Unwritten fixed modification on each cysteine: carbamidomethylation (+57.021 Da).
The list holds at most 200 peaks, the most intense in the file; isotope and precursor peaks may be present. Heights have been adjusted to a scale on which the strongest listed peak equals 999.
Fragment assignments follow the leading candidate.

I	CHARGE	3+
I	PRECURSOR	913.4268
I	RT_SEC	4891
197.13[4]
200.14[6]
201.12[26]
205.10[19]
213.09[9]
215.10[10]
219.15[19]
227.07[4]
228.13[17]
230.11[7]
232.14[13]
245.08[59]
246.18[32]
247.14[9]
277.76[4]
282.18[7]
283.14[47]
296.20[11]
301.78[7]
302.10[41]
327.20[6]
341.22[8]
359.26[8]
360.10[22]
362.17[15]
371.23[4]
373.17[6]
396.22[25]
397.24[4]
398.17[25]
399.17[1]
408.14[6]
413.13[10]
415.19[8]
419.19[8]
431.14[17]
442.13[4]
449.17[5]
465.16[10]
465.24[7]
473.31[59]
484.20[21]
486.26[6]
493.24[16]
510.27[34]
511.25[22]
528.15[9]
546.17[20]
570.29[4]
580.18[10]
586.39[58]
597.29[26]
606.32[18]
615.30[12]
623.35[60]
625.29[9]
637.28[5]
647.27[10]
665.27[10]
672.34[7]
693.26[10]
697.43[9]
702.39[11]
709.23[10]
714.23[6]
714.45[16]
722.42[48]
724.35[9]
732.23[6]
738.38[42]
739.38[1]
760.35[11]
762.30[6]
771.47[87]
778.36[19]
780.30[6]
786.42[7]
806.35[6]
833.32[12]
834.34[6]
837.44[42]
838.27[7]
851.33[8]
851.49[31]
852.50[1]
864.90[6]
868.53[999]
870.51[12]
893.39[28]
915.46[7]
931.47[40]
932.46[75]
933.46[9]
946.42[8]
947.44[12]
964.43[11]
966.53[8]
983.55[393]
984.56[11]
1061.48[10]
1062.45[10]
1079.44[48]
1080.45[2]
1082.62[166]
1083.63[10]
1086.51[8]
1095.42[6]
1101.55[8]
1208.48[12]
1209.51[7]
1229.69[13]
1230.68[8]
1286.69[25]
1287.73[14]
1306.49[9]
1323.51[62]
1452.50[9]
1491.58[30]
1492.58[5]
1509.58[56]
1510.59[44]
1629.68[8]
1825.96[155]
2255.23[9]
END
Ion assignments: 246.18 = y2, 359.26 = y3, 473.31 = y4, 586.39 = y5, 714.45 = y6, 771.47 = y7, 868.53 = y8, 983.55 = y9, 1082.62 = y10, 1229.69 = y11, 1286.69 = y12, 201.12 = b2, 371.23 = b4, 486.26 = b5, 615.30 = b6, 778.36 = b7, 893.39 = b8, 964.43 = b9, 1079.44 = b10, 1208.48 = b11, 1323.51 = b12, 1509.58 = b14, 697.43 = y6-NH3, 851.49 = y8-NH3, 966.53 = y9-NH3, 296.20 = b3-H2O, 597.29 = b6-H2O, 760.35 = b7-H2O, 946.42 = b9-H2O, 1491.58 = b14-H2O, 200.14 = internal IN-CO, 205.10 = internal GF, 213.09 = internal DP, 215.10 = internal VD, 219.15 = internal FV-CO, 227.07 = internal DE-H2O, 228.13 = internal IN, 245.08 = internal DE, 247.14 = internal FV, 283.14 = internal PGQ, 302.10 = internal GDE, 327.20 = internal NLV, 341.22 = internal INL, 360.10 = internal DED, 362.17 = internal FVD, 373.17 = internal SIGD, 396.22 = internal PGQI, 398.17 = internal DPGQ, 408.14 = internal DEY, 419.19 = internal GFVD, 431.14 = internal DADE, 465.16 = internal GDEY, 510.27 = internal PGQIN, 623.35 = internal PGQINL, 399.17 = internal DPGQ 13C, 852.50 = y8-NH3 13C, 984.56 = y9 13C, 1080.45 = b10 13C, 1083.63 = y10 13C, 1492.58 = b14-H2O 13C
Plausible peptides:
  ISIGDEYDADEDEGFVDPGQINLVK | 99%
PTMs: none
Theoretical neutral mass: 2737.2607 Da
Matched intensity: 75%
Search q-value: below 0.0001
From protein: Carbamoyl phosphate synthase arginine-specific small chain (SMACR_04788, A0A8S9A7L7)
Observed mass: 2737.259 Da
Residues the ladder does not order: I1-S2, I3-G4, V24-K25

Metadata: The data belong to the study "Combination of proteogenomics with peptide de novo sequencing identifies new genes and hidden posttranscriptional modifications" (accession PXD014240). The origin of the sample is Sordaria macrospora. Conditions of this sample: strain: R19027 (wild type); genotype: wild type; genome: PRJNA391581; material: mycelium; time: 7 days; medium: BMM liquid medium; method: trypsin digestion, pH 8. Digested with trypsin.